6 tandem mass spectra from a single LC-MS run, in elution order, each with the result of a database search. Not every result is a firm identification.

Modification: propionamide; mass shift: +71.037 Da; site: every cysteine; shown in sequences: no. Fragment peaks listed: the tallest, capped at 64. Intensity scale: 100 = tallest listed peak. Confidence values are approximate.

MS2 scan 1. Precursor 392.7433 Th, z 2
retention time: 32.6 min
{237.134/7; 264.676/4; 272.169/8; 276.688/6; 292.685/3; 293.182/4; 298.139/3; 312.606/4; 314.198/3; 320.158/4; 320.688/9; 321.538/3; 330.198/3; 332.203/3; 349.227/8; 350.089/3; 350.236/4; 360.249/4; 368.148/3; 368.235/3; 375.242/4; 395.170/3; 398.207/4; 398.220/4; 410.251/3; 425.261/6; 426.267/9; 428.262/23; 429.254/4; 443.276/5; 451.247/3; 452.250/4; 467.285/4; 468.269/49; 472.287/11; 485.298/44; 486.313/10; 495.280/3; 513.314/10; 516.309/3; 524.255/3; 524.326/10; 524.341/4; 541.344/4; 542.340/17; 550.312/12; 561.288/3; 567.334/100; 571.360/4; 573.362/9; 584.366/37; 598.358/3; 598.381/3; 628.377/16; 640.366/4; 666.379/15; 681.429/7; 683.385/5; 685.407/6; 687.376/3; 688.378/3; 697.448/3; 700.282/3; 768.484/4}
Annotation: no ion series assigned
Shortlist: unidentified

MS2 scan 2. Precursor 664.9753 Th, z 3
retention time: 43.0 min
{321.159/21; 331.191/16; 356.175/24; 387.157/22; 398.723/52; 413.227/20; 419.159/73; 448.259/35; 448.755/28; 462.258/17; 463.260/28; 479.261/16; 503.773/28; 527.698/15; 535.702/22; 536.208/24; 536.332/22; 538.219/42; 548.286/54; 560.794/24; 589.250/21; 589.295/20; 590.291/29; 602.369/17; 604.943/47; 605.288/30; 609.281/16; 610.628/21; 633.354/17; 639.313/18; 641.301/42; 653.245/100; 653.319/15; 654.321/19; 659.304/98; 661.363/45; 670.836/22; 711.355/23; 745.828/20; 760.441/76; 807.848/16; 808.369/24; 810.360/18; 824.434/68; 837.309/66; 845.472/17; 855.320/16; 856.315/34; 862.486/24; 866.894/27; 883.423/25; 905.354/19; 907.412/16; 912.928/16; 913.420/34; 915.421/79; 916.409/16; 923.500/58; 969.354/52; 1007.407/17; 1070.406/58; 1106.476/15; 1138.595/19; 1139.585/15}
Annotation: no ion series assigned
Shortlist: no peptide assigned

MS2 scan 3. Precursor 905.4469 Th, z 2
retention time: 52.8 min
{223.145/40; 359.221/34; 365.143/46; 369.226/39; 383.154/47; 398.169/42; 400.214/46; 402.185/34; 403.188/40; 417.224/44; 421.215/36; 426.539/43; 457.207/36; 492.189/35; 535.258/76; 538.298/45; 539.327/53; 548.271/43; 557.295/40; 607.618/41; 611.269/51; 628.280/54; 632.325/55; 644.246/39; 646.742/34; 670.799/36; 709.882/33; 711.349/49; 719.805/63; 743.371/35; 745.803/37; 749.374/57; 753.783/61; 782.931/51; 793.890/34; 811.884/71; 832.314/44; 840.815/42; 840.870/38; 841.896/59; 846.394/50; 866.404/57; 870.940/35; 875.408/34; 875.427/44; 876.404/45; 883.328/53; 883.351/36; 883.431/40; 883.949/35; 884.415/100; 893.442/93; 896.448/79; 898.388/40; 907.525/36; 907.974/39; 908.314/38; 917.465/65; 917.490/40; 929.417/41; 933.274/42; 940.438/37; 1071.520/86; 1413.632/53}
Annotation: no ion series assigned
Shortlist: none found

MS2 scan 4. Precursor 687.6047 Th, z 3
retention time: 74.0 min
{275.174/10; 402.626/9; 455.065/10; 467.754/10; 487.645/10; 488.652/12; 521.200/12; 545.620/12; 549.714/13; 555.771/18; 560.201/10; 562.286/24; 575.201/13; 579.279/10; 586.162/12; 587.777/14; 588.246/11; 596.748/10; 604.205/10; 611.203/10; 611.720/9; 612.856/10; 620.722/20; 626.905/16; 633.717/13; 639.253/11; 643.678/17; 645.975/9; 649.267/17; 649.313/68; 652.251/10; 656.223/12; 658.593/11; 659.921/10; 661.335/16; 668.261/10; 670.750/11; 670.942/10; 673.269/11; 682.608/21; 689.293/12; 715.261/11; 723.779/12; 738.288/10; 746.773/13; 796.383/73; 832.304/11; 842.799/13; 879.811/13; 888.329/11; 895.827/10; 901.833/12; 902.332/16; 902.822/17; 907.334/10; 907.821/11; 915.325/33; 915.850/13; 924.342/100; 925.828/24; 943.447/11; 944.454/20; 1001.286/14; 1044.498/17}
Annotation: no ion series assigned
Shortlist: none found

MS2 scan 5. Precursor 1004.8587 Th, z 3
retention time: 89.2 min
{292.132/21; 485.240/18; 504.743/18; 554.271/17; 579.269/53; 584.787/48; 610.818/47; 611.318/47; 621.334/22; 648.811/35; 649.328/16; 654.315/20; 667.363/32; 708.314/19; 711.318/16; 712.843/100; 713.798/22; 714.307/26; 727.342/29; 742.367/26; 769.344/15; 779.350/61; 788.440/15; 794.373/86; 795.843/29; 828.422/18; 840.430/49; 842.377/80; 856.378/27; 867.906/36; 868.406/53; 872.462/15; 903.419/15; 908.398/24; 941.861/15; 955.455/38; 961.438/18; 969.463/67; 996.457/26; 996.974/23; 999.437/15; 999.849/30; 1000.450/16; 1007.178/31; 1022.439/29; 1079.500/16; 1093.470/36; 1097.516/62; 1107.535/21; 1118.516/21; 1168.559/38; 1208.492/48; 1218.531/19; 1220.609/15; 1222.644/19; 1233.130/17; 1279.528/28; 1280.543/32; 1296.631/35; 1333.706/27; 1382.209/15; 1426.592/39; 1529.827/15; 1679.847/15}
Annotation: no ion series assigned
Shortlist: no reliable match

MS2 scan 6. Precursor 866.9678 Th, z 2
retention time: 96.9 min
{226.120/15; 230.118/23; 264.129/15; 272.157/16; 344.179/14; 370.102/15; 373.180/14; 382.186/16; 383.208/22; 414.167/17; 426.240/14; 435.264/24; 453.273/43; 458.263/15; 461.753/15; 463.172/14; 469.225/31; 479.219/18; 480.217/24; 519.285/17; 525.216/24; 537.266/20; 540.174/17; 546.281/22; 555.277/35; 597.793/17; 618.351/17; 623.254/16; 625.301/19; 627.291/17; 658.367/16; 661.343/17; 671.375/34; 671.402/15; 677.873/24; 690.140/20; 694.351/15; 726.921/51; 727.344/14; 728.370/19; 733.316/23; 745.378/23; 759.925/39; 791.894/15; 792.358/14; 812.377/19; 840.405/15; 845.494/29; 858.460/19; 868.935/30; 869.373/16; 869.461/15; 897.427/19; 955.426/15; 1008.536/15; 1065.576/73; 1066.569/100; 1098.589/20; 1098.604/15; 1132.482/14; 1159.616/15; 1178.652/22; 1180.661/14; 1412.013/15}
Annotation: no ion series assigned
Shortlist: no peptide assigned

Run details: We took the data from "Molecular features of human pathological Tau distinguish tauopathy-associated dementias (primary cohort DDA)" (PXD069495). Derived from Homo sapiens. Conditions of this sample: material: cerebral cortex; clinical group: chronic traumatic encephalopathy; extract: sarkosyl-insoluble fraction. Proteolysis: trypsin. Source instrument: timsTOF Pro.